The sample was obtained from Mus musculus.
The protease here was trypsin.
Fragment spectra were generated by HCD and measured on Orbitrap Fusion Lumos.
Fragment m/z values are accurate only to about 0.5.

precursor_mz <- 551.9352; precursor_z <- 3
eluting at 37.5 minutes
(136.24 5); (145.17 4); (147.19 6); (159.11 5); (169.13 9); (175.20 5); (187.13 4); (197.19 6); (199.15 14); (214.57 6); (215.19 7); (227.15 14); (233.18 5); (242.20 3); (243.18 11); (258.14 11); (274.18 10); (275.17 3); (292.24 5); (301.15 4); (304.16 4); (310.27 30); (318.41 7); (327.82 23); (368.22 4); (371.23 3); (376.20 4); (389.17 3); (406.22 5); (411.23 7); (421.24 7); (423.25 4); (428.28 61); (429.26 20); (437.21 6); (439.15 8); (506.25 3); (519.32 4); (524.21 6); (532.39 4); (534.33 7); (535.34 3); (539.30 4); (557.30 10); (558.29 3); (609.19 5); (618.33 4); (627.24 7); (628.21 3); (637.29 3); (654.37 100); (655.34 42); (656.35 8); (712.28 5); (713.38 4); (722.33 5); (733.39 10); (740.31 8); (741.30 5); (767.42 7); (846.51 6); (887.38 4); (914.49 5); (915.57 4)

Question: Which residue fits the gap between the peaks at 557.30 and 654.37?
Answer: Between the peaks lies a gap of 97.07, matching proline (P), for which the residue mass is 97.05.

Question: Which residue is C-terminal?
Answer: R = arginine.

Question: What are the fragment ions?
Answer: 175.20 is y1, 428.28 is y4, 557.30 is y5, 654.37 is y6, 327.82 is y6²⁺, 767.42 is y7, 914.49 is y8, 145.17 is b2, 274.18 is b3, 437.21 is b4, 524.21 is b5, 627.24 is b6, 740.31 is b7, 887.38 is b8, 411.23 is y4-NH3, 539.30 is y5-H2O, 506.25 is b5-H2O, 722.33 is b7-H2O, 136.24 is Y immonium, 429.26 is y4 13C, 558.29 is y5 13C, 628.21 is b6 13C, 655.34 is y6 13C, 741.30 is b7 13C

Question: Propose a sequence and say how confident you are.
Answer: SGEYSCIFLPEPVGR - firm

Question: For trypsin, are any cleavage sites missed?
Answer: No missed cleavages.

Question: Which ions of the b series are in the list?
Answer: b2, b3, b4, b5, b6, b7 and b8.